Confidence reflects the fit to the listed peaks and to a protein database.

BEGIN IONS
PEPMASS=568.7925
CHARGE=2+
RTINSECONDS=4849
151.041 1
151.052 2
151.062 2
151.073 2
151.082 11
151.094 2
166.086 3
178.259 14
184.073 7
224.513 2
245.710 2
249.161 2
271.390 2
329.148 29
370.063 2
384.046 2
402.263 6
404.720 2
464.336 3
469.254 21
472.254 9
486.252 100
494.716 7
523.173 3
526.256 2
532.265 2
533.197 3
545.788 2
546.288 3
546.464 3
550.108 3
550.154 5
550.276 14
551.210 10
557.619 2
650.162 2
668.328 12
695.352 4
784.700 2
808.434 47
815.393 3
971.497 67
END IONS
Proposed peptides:
* LHAFPELYF [99%]
PTMs: none; Calculated monoisotopic mass: 1135.5702 Da; Error: +0.2 ppm; Cleavages seen: 5 of 8; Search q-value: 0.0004; Source protein: Translocating chain-associated membrane protein 1 (TRAM1, Q15629); Protein positions: 177-185; Protein's organism: Homo sapiens
Fragment ions: 166.086 -> y_1, 329.148 -> y_2, 668.328 -> y_5, 815.393 -> y_6, 469.254 -> b_4, 695.352 -> b_6, 808.434 -> b_7, 404.720 -> b_7^2+, 971.497 -> b_8, 486.252 -> b_8^2+

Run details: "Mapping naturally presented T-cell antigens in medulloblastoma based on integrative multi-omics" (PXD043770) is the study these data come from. Sample: Homo sapiens. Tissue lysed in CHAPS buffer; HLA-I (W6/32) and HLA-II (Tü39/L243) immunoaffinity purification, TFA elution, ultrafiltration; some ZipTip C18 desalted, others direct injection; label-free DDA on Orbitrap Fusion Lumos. Experimental condition: material: brain tumor tissue; clinical group: medulloblastoma; extract: HLA class I immunoprecipitation (W6/32). Sample preparation did not include digestion with a protease. Data were collected with CID fragmentation on Orbitrap Fusion Lumos.